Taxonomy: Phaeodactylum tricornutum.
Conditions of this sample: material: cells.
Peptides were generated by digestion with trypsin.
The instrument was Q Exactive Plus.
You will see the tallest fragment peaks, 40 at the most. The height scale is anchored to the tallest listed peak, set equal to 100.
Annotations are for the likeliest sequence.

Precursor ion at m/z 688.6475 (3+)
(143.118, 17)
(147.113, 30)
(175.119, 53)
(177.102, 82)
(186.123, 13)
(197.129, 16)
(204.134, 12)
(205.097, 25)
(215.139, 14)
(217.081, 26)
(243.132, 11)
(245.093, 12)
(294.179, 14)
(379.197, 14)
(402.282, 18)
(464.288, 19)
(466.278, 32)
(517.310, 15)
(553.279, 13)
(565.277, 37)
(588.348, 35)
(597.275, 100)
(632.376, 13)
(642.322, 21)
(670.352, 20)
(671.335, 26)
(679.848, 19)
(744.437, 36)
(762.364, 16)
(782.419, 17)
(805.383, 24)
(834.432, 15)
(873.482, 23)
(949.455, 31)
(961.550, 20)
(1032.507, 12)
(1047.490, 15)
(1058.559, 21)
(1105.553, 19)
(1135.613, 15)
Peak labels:
- 175.119: y1
- 177.102: a2
- 205.097: b2
- 402.282: y3
- 517.310: y4
- 588.348: y5
- 744.437: y7
- 873.482: y8
- 1058.559: y10
Best match: GFGGVDNDDEGQEGVADVKR, probability 0.90
Modifications: none | Formula: C84H130N26O35 | Error: +0.7 ppm | Share of listed intensity explained: 32% | Backbone bonds with an ion: 8 of 19 | Organism: Phaeodactylum tricornutum | Order taken from the database: G1-F2, G3-E10, G11-Q12, G14-V15, V18-K19